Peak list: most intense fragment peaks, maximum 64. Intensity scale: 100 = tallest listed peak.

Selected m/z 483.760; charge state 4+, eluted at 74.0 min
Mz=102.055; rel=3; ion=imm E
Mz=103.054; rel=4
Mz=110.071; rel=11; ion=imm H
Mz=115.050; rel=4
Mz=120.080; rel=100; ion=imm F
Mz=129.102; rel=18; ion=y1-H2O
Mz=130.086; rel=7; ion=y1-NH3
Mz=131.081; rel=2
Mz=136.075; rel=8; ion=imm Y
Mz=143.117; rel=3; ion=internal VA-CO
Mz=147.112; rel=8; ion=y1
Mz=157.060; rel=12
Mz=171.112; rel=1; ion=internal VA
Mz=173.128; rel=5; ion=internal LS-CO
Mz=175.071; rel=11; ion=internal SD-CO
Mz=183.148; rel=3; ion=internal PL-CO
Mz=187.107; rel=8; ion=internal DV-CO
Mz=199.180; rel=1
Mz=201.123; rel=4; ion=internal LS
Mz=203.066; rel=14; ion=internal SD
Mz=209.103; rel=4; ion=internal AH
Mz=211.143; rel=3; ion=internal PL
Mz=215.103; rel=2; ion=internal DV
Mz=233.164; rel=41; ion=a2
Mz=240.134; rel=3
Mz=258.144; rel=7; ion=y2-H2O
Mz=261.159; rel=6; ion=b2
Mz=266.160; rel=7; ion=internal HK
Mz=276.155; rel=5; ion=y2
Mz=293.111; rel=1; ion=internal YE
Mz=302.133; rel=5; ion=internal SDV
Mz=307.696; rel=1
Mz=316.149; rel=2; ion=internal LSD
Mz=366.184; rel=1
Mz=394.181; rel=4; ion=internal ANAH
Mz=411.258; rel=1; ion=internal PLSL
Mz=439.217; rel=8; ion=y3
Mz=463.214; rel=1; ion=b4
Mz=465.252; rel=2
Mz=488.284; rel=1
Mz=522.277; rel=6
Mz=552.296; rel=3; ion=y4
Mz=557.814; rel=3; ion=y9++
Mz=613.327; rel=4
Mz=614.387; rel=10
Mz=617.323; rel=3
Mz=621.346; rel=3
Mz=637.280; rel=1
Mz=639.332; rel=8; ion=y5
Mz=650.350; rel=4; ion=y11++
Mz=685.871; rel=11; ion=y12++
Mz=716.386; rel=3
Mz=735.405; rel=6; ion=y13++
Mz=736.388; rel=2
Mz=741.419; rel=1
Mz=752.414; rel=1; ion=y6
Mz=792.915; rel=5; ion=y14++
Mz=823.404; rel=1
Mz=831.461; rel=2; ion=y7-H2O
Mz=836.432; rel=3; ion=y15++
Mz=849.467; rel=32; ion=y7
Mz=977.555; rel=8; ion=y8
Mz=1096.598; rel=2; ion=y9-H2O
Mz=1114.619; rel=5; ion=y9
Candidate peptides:
* FLSDVANAHKPLSLYEK [0.99]
Elemental formula: C89H138N22O26
Backbone bonds with an ion: 14 of 16
From protein: ParB family protein (VC_A1114, Q9KKJ3)
Protein positions: 142-158
Organism: Vibrio cholerae
Precursor neutral mass: 1931.011 Da
Residues whose order the peaks leave open: F1-L2, N7-A8

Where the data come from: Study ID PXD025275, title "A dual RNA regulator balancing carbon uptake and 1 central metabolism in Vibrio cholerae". Species of origin: Vibrio cholerae O1 biovar El Tor str. N16961. Protease used: trypsin. Peptides were fragmented with HCD and the spectra were recorded on Q Exactive Plus.